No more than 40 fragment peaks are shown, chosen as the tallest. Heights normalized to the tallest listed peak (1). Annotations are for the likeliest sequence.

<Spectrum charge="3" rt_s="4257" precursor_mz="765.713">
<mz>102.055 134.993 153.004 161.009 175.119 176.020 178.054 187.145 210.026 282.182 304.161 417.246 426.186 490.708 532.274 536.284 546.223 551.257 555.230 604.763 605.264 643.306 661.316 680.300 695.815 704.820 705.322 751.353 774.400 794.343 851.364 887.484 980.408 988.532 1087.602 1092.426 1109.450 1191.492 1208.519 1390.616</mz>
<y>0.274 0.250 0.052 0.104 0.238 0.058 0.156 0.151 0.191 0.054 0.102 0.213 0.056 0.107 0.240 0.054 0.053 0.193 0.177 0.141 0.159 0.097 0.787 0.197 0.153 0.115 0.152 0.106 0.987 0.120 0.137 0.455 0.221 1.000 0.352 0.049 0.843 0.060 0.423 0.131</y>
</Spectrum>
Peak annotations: 175.119 is y1 | 304.161 is y2 | 417.246 is y3 | 532.274 is y4 | 661.316 is y5 | 774.400 is y6 | 887.484 is y7 | 988.532 is y8 | 1087.602 is y9 | 551.257 is b4 | 680.300 is b5 | 794.343 is b6 | 851.364 is b7 | 426.186 is b7 2+ | 980.408 is b8 | 490.708 is b8 2+ | 1109.450 is b9 | 555.230 is b9 2+ | 1208.519 is b10 | 604.763 is b10 2+ | 704.820 is b12 2+ | 643.306 is y5-H2O | 1092.426 is b9-NH3 | 546.223 is b9-H2O 2+ | 1191.492 is b10-NH3 | 1390.616 is b12-H2O | 695.815 is b12-H2O 2+ | 102.055 is immonium E | 605.264 is b10 2+ isotope | 705.322 is b12 2+ isotope
Interpretation: [Carbamyl]-EHQLENGEEVVTLLEDLER
Match probability: 99%
Calculated monoisotopic mass: 2294.1026 Da
Backbone bonds with an ion: 15 of 18
Order not fixed by the main ion series: E1-L4

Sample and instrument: Organism of origin: Homo sapiens. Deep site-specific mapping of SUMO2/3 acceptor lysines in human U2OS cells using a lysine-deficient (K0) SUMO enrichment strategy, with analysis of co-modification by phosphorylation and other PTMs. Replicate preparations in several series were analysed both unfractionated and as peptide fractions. The sample: strain: U2OS; material: cells; method: Q Exactive HF; fraction: F2. Enzymatic digestion was performed using trypsin. The fragmentation method was HCD.